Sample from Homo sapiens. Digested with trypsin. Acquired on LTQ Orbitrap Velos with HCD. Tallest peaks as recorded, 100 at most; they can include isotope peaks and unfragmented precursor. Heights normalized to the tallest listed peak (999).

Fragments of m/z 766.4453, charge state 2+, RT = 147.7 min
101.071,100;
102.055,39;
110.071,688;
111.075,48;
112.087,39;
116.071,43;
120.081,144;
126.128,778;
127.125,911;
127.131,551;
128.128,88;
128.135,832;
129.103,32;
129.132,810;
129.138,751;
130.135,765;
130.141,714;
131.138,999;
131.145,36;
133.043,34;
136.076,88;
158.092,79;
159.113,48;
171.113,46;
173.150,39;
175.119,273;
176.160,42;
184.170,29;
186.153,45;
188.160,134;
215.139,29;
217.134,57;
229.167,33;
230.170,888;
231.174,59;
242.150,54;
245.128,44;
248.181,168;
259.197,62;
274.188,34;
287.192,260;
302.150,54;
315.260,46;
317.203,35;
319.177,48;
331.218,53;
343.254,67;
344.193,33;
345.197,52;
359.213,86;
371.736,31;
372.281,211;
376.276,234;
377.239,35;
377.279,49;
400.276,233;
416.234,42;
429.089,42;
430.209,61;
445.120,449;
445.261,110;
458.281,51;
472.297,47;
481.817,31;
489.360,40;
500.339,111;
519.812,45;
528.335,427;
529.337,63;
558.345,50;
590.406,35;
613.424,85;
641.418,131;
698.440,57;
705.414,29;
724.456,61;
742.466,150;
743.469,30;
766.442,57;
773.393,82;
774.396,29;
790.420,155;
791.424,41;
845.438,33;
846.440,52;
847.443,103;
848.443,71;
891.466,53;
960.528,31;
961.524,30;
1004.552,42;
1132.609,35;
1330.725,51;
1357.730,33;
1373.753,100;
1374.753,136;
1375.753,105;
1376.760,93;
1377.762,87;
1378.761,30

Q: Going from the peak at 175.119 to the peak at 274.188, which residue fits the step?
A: With a residue mass of 99.068, valine (V) matches the gap of 99.069.

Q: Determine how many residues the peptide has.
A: Its length is 12 residues.

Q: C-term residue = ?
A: That is arginine (R).

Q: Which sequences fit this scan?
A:
* [+229.1629]-GLQITPFGQSVR (0.99)

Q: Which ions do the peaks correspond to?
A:
101.071 imm. Q
112.087 imm. R-NH3
120.081 imm. F
126.128 tag reporter
127.125 tag reporter
127.131 tag reporter
128.128 tag reporter
128.135 tag reporter
129.132 tag reporter
129.138 tag reporter
130.135 tag reporter
130.141 tag reporter
131.138 tag reporter
131.145 tag reporter
158.092 y_1-NH3
175.119 y_1
230.170 cleaved tag
231.174 cleaved tag isotope
259.197 a_1
274.188 y_2
287.192 b_1
302.150 int. PFG
344.193 y_3-NH3
372.281 a_2
400.276 b_2
430.209 int. PFGQ
500.339 a_3
528.335 b_3
529.337 b_3 isotope
613.424 a_4
641.418 b_4
724.456 b_5-H2O
742.466 b_5
743.469 b_5 isotope
766.442 prec 2+
773.393 y_7-NH3
774.396 y_7-NH3 isotope
790.420 y_7
791.424 y_7 isotope
891.466 y_8
1004.552 y_9
1132.609 y_10

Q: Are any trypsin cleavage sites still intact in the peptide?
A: No.